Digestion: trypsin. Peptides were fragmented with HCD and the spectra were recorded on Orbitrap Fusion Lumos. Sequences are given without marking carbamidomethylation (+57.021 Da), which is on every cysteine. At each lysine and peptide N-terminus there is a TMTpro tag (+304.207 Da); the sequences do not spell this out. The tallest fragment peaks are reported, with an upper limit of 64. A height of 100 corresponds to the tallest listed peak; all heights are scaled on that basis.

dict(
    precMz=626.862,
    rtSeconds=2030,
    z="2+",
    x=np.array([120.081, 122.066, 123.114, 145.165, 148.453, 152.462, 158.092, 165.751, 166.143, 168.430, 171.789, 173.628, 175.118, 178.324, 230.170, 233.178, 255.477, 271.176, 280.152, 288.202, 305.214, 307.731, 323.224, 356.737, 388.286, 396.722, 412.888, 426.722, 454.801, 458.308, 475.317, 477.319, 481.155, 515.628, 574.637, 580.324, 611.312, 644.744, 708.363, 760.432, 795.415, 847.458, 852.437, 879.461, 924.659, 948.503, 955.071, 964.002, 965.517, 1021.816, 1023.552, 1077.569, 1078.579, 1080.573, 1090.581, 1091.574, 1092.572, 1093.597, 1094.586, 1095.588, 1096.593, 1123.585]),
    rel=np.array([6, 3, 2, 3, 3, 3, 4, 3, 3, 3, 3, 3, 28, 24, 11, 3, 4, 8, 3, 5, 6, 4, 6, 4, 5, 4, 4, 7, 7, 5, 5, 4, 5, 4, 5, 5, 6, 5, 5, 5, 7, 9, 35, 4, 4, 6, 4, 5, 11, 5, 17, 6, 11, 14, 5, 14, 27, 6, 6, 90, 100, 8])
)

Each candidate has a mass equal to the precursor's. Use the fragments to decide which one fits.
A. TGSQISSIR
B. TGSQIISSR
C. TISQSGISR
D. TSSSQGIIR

TSSSQGIIR, choice D. How many b and y ions does each candidate match? 4 for A, 2 for B, 2 for C and 9 for D.

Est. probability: 0.99
Peak assignments: 158.09 is y1-NH3, 175.12 is y1, 271.18 is y2-NH3, 288.20 is y2, 305.21 is intact tag, 458.31 is y4, 580.32 is b3, 760.43 is y7, 795.42 is b5, 847.46 is y8, 852.44 is b6, 965.52 is b7